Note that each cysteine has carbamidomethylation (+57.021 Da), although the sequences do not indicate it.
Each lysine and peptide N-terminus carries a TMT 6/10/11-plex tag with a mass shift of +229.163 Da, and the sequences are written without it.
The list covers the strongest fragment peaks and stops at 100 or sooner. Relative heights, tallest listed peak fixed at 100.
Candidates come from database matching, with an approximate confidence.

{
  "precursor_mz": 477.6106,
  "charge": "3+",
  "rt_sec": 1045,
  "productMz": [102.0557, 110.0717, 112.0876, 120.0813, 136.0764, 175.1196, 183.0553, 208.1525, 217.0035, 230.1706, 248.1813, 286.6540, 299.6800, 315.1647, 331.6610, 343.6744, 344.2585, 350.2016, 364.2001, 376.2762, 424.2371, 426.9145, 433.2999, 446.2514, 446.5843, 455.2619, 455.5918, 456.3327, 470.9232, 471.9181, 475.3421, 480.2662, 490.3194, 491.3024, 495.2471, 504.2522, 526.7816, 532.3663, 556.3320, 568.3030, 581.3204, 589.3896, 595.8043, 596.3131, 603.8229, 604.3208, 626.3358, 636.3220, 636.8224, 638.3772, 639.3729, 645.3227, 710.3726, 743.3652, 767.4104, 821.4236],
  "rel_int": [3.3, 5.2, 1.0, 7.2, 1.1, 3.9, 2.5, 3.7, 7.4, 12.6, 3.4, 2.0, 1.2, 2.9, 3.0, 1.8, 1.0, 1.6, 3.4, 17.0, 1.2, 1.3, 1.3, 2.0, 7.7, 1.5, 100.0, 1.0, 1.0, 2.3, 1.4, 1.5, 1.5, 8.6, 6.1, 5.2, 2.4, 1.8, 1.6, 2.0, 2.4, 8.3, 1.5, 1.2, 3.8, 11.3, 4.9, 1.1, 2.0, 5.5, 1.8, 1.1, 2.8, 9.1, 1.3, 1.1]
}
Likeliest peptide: GGGGGGGGGVGGVK
ID confidence: fairly confident
Mods: only the fixed ones | Calculated mass: 1429.8043 Da | Bonds covered: 5 of 13 | Order not fixed by the main ion series: G1-G9
Peak identities: 376.2762 [y1] | 230.1706 [whole tag] | 743.3652 [b9] | 589.3896 [y4] | 532.3663 [y3] | 475.3421 [y2]

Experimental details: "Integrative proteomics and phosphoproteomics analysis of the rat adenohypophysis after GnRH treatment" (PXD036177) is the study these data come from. The specimen is from Rattus norvegicus. Experimental condition: material: adenohypophysis; multiplexed conditions: negative control and GnRH (gonadorelin) treated. The protease here was trypsin. Spectra were recorded on Q Exactive HF using HCD fragmentation.